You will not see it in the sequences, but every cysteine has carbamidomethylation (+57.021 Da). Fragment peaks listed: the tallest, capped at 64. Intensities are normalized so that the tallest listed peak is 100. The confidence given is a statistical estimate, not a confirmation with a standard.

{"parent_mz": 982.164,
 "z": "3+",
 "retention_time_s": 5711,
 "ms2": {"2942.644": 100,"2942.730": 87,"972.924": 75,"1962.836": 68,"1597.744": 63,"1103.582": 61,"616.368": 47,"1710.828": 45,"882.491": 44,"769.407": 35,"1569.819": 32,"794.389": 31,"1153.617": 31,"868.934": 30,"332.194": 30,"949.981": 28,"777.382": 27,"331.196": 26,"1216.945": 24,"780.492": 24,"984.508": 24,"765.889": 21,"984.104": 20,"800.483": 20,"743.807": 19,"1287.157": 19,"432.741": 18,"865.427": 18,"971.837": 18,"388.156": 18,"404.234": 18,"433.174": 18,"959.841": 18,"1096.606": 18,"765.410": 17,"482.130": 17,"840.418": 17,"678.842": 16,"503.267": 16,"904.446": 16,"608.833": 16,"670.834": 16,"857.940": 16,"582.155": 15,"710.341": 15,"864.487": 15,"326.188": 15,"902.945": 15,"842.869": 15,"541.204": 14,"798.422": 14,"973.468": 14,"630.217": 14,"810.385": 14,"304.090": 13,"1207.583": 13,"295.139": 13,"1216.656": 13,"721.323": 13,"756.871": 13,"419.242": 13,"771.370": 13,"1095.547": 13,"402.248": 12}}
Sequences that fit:
1) VPTLATDALVNGGM(+15.99)DGSILGMDLATLAPSK - uncertain
Fragment ions:
b17-H2O	1597.744
y11	1103.582
y6	616.368
b18-H2O	1710.828
b9	882.491
b8	769.407
y3	331.196
y8	800.483
y12(2+)	608.833
b9-H2O	864.487
y20-H2O(2+)	973.468
y12	1216.656

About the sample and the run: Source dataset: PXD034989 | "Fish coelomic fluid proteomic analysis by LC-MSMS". Enzyme: trypsin. Instrument = timsTOF Pro.